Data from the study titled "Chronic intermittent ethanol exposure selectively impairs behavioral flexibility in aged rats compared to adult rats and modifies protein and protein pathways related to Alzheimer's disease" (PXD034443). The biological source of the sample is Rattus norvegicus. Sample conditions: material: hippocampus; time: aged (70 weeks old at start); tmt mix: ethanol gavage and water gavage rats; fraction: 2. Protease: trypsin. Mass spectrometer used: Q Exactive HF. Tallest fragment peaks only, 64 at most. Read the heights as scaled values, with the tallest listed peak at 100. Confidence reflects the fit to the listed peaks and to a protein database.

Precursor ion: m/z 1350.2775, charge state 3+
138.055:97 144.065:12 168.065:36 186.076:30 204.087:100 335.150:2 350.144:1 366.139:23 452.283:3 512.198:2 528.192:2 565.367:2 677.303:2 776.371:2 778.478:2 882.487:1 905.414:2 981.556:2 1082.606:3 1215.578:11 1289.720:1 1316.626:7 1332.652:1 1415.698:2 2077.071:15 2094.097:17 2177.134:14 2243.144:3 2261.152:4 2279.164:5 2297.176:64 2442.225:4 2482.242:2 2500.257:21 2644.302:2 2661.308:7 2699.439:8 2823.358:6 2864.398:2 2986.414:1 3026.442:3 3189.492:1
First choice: [TMTpro]-FLNVTPNVEVNVEC[Carbamidomethyl]R plus an N-glycan near 1955 Da; its composition is open
Match probability: 0.90
Observed mass: 4047.811 Da
Peaks accounted for: 138.055 (oxonium HexNAc fragment), 144.065 (oxonium HexNAc fragment), 168.065 (oxonium HexNAc-2H2O), 186.076 (oxonium HexNAc-H2O), 204.087 (oxonium HexNAc), 335.150 (y2), 366.139 (oxonium HexHexNAc), 452.283 (b1), 528.192 (oxonium Hex2HexNAc), 565.367 (b2), 677.303 (y5), 776.371 (y6), 778.478 (b4), 905.414 (y7), 1215.578 (y10), 1316.626 (y11), 1415.698 (y12), 2094.097 (Y0), 2297.176 (Y1), 2500.257 (Y2), 2986.414 (Y5)